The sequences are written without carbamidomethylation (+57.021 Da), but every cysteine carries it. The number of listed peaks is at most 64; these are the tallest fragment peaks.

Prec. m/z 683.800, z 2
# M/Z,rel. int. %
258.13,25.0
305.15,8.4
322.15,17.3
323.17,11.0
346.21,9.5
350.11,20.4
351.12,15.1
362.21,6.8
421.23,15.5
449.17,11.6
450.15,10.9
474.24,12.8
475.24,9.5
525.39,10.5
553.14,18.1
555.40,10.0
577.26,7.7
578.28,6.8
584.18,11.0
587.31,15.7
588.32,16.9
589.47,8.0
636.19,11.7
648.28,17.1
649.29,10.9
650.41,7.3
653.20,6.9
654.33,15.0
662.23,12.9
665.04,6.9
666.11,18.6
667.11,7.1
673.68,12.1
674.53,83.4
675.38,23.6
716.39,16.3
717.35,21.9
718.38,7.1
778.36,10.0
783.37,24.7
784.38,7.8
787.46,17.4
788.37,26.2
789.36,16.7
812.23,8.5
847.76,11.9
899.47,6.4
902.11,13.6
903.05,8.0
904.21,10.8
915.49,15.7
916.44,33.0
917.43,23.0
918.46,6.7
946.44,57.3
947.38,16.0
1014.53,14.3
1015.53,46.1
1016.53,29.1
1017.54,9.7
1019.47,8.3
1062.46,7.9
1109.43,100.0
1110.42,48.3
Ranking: {"AWYYEEYGSAK": "99%"}
Modifications: none | Chemical formula: C65H83N13O20 | Theoretical neutral mass: 1365.5877 Da | Cleavages seen: 8 of 10 | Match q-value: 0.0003 | Protein match: Enoyl reductase (ER) domain-containing protein (KP509_05G034600, A0A8T2UMV8) | Residues: 91-101
Assignments:
258.13 → b2
305.15 → y3
362.21 → y4
421.23 → b3
525.39 → y5
555.40 → y9(2+)
584.18 → b4
648.28 → y10(2+)
654.33 → y6
674.53 → prec-H2O(2+)
783.37 → y7
784.38 → y7 M+1
946.44 → y8
947.38 → y8 M+1
1062.46 → b8
1109.43 → y9
1110.42 → y9 M+1

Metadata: Material from Ceratopteris richardii was analysed. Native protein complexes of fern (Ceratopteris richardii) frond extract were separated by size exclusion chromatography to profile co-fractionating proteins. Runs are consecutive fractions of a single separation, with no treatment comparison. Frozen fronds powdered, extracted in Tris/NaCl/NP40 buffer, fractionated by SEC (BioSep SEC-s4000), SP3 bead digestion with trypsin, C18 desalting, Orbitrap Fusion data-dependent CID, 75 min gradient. Proteolytic enzyme: trypsin. Acquisition instrument: Orbitrap Fusion. Fragment m/z values are accurate only to about 0.5.